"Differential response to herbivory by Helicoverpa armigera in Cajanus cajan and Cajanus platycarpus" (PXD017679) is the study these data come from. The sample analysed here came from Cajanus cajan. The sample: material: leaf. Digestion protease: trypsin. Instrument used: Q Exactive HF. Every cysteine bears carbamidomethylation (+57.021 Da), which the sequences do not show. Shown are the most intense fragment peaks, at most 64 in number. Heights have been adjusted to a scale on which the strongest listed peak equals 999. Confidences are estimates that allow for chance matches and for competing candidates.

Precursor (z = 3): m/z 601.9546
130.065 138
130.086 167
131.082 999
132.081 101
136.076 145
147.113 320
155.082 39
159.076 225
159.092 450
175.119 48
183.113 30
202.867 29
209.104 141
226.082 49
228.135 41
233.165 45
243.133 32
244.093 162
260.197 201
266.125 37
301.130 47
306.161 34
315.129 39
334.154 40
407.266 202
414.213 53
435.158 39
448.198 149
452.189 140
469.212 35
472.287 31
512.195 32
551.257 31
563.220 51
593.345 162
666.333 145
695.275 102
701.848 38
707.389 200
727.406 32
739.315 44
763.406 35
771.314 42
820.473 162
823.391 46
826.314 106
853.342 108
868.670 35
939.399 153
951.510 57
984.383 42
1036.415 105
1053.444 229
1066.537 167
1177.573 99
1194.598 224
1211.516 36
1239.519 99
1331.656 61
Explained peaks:
- 147.113: y1
- 260.197: y2
- 407.266: y3
- 593.345: y4
- 707.389: y5
- 820.473: y6
- 951.510: y7
- 1066.537: y8
- 1194.598: y9
- 1331.656: y10
- 666.333: y10^2+
- 701.848: y11^2+
- 823.391: y13^2+
- 159.076: b2
- 853.342: b8
- 984.383: b9
- 1211.516: b11
- 130.086: y1-17
- 1177.573: y9-17
- 131.082: a2
- 209.104: int(AH)
- 226.082: int(NE-18)
- 228.135: int(LN)
- 244.093: int(NE)
- 266.125: int(HQ)
- 301.130: int(NW)
- 306.161: int(WF-28)
- 315.129: int(ANE)
- 334.154: int(WF)
- 414.213: int(LNW)
- 448.198: int(NWF)
- 452.189: int(NEAH)
- 512.195: int(HQDM)
- 159.092: imm. W
Leading candidate: SANEAHQDMLNWFIK, very strong, 99%
Elemental formula: C80H118N22O24S
Monoisotopic mass: 1802.8410 Da
Precursor mass error: +0.5 ppm
Intensity explained: 74%
Cleavages seen: 12 of 14
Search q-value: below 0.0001
Protein match: Endo-1,3,1,4-beta-D-glucanase (KK1_005418, A0A151U0L2)
Position in protein: 223-237